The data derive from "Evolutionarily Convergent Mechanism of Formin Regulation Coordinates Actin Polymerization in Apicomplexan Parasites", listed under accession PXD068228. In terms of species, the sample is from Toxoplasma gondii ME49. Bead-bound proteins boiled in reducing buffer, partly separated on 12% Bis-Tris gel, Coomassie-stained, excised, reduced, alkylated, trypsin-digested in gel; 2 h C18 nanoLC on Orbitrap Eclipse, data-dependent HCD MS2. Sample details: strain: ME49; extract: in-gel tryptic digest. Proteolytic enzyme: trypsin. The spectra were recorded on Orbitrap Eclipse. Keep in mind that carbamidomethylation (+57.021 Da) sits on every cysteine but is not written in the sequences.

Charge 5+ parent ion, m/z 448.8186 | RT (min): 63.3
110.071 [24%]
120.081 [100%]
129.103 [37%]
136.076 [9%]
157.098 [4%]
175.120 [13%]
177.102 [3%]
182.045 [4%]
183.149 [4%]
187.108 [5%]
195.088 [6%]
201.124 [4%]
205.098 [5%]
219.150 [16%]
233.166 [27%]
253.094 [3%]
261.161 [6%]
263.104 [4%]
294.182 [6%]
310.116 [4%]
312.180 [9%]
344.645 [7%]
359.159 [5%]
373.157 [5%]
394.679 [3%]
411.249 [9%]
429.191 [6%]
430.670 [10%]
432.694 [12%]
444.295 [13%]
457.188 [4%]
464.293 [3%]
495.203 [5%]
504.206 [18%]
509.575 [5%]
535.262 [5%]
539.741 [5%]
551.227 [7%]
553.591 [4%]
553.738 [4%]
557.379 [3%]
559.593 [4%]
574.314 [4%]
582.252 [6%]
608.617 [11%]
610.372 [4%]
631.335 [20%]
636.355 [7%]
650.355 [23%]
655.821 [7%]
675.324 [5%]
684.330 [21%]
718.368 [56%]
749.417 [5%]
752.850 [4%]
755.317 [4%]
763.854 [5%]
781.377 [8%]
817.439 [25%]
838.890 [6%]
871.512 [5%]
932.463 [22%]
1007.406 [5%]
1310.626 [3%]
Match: LFGVFDGHGPSGHDVSGYVHR [99%]
Molecular formula: C101H142N30O29
Calculated mass: 2239.0559 Da
Error: +0.3 ppm
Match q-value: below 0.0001
Protein: PP2C, putative (TGME49_281580, S8GP58)
Protein positions: 425-445
Protein's organism: Toxoplasma gondii
Precursor neutral mass: 2239.057 Da
Residues the ladder does not order: L1-F2, G3-V4, P10-G12
Peaks accounted for:
y1: 175.120
y2: 312.180
y3: 411.249
y4: 574.314
y5: 631.335
y6: 718.368
y7: 817.439
y8: 932.463
y9^2+: 535.262
y12: 1310.626
y12^2+: 655.821
y13^2+: 684.330
y14^2+: 752.850
y15^2+: 781.377
y16^2+: 838.890
y16^3+: 559.593
y17^3+: 608.617
b2: 261.161
y13-H2O^2+: 675.324
a2: 233.166
internal-GV-CO: 129.103
internal-GV: 157.098
internal-FG-CO: 177.102
internal-VS: 187.108
internal-GH: 195.088
internal-FG: 205.098
internal-HD: 253.094
internal-FD: 263.104
internal-DGH: 310.116
internal-DVSG: 359.159
internal-FDGH: 457.188
Imm-H: 110.071
Imm-F: 120.081
Imm-Y: 136.076